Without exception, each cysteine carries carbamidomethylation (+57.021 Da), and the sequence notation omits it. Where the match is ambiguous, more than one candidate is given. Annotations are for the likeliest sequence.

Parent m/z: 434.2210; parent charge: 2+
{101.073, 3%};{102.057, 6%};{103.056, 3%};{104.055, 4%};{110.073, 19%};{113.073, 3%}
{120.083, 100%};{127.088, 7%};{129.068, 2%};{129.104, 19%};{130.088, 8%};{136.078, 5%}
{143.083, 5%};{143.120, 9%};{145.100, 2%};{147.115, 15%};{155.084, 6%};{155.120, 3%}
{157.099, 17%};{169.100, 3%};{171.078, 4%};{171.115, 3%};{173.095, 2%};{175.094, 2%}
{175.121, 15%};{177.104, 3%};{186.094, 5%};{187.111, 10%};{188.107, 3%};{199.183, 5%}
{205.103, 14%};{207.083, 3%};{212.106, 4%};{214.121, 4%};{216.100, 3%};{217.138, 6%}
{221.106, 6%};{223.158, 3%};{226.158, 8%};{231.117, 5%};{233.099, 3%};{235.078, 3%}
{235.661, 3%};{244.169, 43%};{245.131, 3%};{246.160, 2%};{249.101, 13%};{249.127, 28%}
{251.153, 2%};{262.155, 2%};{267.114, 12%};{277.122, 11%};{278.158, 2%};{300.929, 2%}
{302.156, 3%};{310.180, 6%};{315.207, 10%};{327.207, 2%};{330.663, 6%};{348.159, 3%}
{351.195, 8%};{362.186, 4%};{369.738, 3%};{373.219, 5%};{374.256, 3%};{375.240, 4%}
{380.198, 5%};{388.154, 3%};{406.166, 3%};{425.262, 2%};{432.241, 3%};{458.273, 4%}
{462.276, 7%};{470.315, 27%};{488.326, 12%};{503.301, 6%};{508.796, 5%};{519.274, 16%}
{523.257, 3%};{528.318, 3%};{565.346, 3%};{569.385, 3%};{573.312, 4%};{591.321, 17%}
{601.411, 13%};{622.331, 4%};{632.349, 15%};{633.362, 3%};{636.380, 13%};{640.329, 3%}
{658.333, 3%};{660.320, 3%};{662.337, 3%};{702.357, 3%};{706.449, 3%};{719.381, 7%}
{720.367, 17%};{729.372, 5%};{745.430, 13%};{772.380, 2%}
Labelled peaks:
| m/z | ion |
|---|---|
| 147.115 | y1 |
| 244.169 | y2 |
| 315.207 | y3 |
| 462.276 | y4 |
| 591.321 | y5 |
| 720.367 | y6 |
| 277.122 | b2 |
| 406.166 | b3 |
| 129.104 | y1-H2O |
| 130.088 | y1-NH3 |
| 226.158 | y2-H2O |
| 573.312 | y5-H2O |
| 702.357 | y6-H2O |
| 388.154 | b3-H2O |
| 249.127 | a2 |
| 348.159 | internal EFA |
| 102.057 | E immonium |
| 120.083 | F immonium |
Candidate peptides:
1. FEEFAPK (prob. 99%)
Mods: none | Formula: C42H58N8O12 | Monoisotopic mass: 866.4174 Da | Precursor error: +11.5 ppm | Share of listed intensity explained: 40% | Backbone bonds with an ion: 6 of 6 | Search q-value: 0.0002 | Source protein: GTP cyclohydrolase 1 type 2 homolog (RAK27_04765, A0AAW9JWE0) | Residues: 13-19 | Precursor neutral mass: 866.427 Da | Stretches of unproven order: none
Probably mixed in: NTATGILEEAKR/3 at m/z 434.91, with y1 175.121, b2 216.100, y3 374.256, y4 503.301, y5 632.349, y6 745.430

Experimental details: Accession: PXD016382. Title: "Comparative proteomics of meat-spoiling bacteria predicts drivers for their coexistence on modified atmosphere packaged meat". Recorded for this sample: material: bacterial cells; medium: meat simulation medium; time: exponential growth phase. Protein cleavage by trypsin. The peptide ions were fragmented by HCD; the mass spectrometer was Q Exactive HF-X.